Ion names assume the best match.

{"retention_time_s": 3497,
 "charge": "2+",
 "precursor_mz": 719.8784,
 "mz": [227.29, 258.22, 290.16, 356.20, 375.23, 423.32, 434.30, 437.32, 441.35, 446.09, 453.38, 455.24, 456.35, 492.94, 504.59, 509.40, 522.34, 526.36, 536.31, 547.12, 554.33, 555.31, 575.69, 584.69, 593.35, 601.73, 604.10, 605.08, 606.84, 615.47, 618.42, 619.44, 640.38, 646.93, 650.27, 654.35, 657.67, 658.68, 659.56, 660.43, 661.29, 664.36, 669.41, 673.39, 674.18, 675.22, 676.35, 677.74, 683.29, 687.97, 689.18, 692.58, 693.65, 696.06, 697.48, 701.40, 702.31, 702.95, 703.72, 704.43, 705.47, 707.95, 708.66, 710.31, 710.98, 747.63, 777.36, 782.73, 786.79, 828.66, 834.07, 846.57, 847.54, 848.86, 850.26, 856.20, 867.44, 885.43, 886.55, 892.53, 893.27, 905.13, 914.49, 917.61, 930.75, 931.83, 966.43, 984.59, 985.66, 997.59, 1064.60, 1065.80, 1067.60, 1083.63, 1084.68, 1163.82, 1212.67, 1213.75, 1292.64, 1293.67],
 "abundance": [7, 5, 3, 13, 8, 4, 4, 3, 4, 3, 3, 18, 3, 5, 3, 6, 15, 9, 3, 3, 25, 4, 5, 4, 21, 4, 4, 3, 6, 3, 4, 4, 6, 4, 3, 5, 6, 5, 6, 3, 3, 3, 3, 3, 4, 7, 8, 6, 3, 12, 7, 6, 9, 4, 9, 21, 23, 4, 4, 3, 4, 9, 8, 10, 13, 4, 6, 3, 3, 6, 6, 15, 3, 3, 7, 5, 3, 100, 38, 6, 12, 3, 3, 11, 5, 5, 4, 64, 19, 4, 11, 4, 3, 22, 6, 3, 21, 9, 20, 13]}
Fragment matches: 227.29 (b2), 258.22 (y2-H2O), 356.20 (b3), 375.23 (y3), 437.32 (b4-H2O), 455.24 (b4), 456.35 (b4 M+1), 522.34 (y4), 526.36 (a5), 536.31 (b5-H2O), 554.33 (b5), 555.31 (b5 M+1), 593.35 (y5), 704.43 (y6-H2O), 705.47 (y6-NH3), 710.98 (parent-H2O^2), 846.57 (b7), 847.54 (b7 M+1), 867.44 (y7-H2O), 885.43 (y7), 886.55 (y7 M+1), 917.61 (b8), 966.43 (y8-H2O), 984.59 (y8), 985.66 (y8 M+1), 1064.60 (b9), 1065.80 (b9 M+1), 1083.63 (y9), 1084.68 (y9 M+1), 1163.82 (b10), 1212.67 (y10), 1213.75 (y10 M+1), 1292.64 (b11), 1293.67 (b11 M+1)
Best candidate: ILEVVYEAM(ox)VEK, 0.99
Formula: C65H107N13O21S
Calculated monoisotopic mass: 1437.7425 Da
Mass error: -0.2 ppm
Explained intensity: 59%
Cleavages seen: 9 of 11
Species: Butyrivibrio fibrisolvens
Order taken from the database: Y6-E7

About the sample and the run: Digestion of the proteins employed trypsin. The data were collected using CID fragmentation. Low-resolution MS/MS; allow 0.5 m/z on fragment masses.